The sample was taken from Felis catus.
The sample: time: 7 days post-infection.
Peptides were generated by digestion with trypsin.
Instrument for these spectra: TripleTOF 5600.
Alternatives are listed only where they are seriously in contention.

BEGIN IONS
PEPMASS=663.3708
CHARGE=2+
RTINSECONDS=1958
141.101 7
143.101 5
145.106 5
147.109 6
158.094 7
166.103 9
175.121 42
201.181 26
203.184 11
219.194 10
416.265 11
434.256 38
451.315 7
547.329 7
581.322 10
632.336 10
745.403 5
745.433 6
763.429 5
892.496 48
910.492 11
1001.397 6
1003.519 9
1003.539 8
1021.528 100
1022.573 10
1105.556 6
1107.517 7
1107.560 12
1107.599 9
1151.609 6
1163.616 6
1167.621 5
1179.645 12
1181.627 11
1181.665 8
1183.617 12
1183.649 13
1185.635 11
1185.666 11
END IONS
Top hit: [iTRAQ8plex]-EFLSELQR (99%)
Mods: an iTRAQ 8-plex tag on the N-terminus | Calculated mass: 1324.7294 Da | Precursor mass error: -1.8 ppm | Bonds covered: 5 of 7 | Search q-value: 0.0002 | Protein match: Septin-type G domain-containing protein (SEPTIN8, A0ABI7ZP90) | Position in protein: 413-420 | Measured neutral mass: 1324.727 Da | Order not fixed by the main ion series: S4-E5, L6-Q7
Peaks accounted for: y1-NH3 (158.094) | y1 (175.121) | y3 (416.265) | b1 (434.256) | b2 (581.322) | y5 (632.336) | y6 (745.433) | b4-H2O (763.429) | y7 (892.496) | b5 (910.492) | b7 (1151.609)